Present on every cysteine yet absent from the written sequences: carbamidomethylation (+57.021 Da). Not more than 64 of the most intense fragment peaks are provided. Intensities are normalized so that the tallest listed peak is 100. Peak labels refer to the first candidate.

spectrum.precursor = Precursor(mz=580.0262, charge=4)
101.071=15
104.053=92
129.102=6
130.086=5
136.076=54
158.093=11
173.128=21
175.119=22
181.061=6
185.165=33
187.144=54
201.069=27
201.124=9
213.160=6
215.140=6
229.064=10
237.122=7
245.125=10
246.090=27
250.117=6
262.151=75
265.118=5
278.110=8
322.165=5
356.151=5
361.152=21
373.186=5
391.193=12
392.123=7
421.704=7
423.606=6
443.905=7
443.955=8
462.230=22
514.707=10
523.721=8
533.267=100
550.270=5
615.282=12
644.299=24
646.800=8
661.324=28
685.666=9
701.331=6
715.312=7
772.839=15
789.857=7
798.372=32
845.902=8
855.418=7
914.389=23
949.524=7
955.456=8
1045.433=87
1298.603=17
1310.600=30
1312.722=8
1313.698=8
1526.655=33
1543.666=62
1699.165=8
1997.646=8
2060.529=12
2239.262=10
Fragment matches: y1 +R 175.119 | y2 +S 262.151 | y3 +E 391.193 | y4 +A 462.230 | y5 +A 533.267 | y6 +Q 661.324 | y15++ 798.372 | b2 +MN 246.090 | b9 1045.433 | b14 1543.666 | y1-NH3 158.093 | y2-NH3 245.125 | y3-H2O 373.186 | y6-NH3 644.299 | y6-H2O++ 322.165 | y15-NH3++ 789.857 | y16-H2O++ 845.902 | b2-NH3 229.064 | b3-NH3 392.123 | b14-NH3 1526.655 | internal TV-CO 173.128 | internal VI-CO 185.165 | internal TV 201.124 | internal VI 213.160 | internal YT-CO 237.122 | internal YT 265.118 | Imm-Q 101.071 | Imm-M 104.053 | Imm-Y 136.076
Hits:
- MNYTVIGLDIAAENLQAAESR with a calcium ion in place of two protons (+37.947 Da) (unlocalised) (confidence 0.90)
Precursor neutral mass: 2316.076 Da

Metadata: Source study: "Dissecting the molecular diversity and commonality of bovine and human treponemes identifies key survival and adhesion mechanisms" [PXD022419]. Enzyme: trypsin. Tandem mass spectra were obtained on Q Exactive.